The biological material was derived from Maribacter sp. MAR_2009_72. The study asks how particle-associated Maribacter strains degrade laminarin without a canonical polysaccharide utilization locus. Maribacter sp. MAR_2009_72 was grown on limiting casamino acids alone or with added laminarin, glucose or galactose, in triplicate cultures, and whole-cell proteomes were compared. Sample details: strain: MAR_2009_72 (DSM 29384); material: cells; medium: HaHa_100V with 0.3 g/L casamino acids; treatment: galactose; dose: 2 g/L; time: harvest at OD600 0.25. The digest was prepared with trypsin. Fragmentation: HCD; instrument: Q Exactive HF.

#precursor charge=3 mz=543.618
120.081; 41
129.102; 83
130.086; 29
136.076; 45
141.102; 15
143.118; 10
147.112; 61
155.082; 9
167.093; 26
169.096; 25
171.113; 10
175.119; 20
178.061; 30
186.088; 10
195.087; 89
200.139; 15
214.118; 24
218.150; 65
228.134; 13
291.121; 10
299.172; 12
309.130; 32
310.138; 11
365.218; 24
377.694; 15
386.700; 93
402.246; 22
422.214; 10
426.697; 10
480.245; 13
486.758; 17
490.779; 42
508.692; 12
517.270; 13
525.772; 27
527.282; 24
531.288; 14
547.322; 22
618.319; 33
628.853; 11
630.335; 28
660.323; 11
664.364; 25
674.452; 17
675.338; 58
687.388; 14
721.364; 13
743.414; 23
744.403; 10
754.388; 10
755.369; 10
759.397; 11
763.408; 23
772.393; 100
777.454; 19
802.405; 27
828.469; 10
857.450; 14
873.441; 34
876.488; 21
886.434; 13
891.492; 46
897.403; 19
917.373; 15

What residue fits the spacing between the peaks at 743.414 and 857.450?
For a gap of 114.036, the match is asparagine (N), with residue mass 114.043.

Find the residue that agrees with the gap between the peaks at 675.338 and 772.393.
Gap: 97.055 | Match: proline (P) | Residue mass: 97.053

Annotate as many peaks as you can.
175.119 y1
377.694 y7-H2O++
386.700 y7++
402.246 y3
531.288 y4
618.319 y5
630.335 b6
675.338 y6
743.414 b7
754.388 y7-H2O
755.369 y7-NH3
772.393 y7
857.450 b8
886.434 y8

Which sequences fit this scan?
#1 MKAELGINPGSEQVR (99%)

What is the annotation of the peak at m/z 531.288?
Ion: y4. m/z: 531.288. Corresponds to the last 4 residues (EQVR), charge 1+.

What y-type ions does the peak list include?
y1, y3, y4, y5, y6, y7 and y8.

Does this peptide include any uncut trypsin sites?
Yes: after K2 (1 in all).

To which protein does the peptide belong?
Aconitate hydratase A (SAMN05192540_2338, A0A1H4PQ24, Maribacter dokdonensis), residues 385 to 399; it is shared, with other genes numbering 1.